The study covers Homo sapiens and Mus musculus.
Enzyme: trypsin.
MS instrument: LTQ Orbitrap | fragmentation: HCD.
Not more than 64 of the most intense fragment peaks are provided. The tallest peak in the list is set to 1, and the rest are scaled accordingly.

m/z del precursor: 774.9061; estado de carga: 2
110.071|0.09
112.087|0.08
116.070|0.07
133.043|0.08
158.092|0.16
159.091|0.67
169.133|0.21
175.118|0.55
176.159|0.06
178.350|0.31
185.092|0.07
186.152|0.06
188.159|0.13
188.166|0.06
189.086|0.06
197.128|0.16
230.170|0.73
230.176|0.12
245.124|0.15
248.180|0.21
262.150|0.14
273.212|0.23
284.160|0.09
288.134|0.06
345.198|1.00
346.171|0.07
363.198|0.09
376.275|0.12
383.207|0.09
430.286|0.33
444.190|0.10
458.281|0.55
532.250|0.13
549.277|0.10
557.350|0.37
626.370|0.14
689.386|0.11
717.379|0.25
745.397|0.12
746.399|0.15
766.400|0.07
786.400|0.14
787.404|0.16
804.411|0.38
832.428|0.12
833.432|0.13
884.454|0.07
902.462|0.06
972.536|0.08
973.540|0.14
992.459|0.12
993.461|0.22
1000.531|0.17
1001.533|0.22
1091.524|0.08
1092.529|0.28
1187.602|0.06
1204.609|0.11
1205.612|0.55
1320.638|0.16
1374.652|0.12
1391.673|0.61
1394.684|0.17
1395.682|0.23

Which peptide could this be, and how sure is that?
[TMT6plex]-DIVC[Carbamidomethyl]SPVWTSR [0.99]

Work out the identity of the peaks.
{"Imm-R-NH3": 112.087, "Imm-C(cam)": 133.043, "y1-NH3": 158.092, "Imm-W": 159.091, "int PV-CO": 169.133, "y1": 175.118, "int SP": 185.092, "int TS": 189.086, "int PV": 197.128, "intact tag": 230.170, "y2-NH3": 245.124, "y2": 262.150, "int SPV": 284.160, "int WT": 288.134, "b1": 345.198, "y3-NH3": 346.171, "y3": 363.198, "int PVW": 383.207, "a2": 430.286, "int VC[Carbamidomethyl]SP": 444.190, "b2": 458.281, "y4-NH3": 532.250, "y4": 549.277, "b3": 557.350, "a4": 689.386, "b4": 717.379, "y6": 745.397, "b5-H2O": 786.400, "b5": 804.411, "y7": 832.428, "y7 13C": 833.432, "a7": 972.536, "y8": 992.459, "b7": 1000.531, "b7 13C": 1001.533, "y9": 1091.524, "y10": 1204.609}

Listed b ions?
b1, b2, b3, b4, b5 and b7.

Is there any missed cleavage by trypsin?
Missed cleavages: none.